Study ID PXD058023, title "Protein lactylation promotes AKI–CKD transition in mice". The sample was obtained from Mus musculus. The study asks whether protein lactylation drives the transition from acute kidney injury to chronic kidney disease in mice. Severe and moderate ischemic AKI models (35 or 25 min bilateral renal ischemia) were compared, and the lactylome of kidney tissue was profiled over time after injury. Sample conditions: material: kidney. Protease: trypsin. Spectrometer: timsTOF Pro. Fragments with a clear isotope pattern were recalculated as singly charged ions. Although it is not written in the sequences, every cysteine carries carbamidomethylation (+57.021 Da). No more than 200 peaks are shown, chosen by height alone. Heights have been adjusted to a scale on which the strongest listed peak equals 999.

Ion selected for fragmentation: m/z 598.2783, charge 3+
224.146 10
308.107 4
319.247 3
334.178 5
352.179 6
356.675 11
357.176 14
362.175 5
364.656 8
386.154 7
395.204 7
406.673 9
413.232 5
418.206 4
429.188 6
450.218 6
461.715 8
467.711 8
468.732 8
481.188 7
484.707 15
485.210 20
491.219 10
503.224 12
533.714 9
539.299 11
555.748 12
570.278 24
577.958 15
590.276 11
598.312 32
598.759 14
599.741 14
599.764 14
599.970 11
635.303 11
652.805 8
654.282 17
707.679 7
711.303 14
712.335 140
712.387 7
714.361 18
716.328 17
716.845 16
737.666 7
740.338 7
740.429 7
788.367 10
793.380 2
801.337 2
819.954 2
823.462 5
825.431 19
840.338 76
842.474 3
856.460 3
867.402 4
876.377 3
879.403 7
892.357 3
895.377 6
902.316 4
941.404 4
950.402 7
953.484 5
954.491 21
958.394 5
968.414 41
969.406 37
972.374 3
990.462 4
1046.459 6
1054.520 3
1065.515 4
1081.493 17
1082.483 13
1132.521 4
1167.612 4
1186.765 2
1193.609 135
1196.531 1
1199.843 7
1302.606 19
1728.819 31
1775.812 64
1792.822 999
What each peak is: 413.232 [y_3] | 712.335 [y_6] | 356.675 [y_6^2+] | 825.431 [y_7] | 953.484 [y_8] | 570.278 [y_10^2+] | 1302.606 [y_11] | 716.328 [y_12^2+] | 362.175 [b_2] | 491.219 [b_3] | 654.282 [b_4] | 711.303 [b_5] | 840.338 [b_6] | 968.414 [b_7] | 484.707 [b_7^2+] | 1081.493 [b_8] | 1196.531 [b_9] | 468.732 [y_8-17^2+] | 1065.515 [y_9-17] | 950.402 [b_7-18] | 1132.521 [b_9-64] | 801.337 [b_13-17^2+] | 334.178 [a_2] | 1792.822 [precursor] | 357.176 [int QID]
Proposed peptides:
* M(ox)K(hib)EYGEQIDPSTHR: 85%
* other: 15%
Modified residues: oxidation on M1 and hydroxyisobutyrylation on K2 | Elemental formula: C75H117N21O28S | Intensity explained: 66% | Cleavages seen: 9 of 13 | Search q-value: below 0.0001 | Source protein: Protein canopy homolog 2 (Cnpy2, Q9QXT0) | Position in protein: 89-102 | Species: Mus musculus | Measured neutral mass: 1791.813 Da | Order not fixed by the main ion series: M1-K2, P10-S11, T12-R14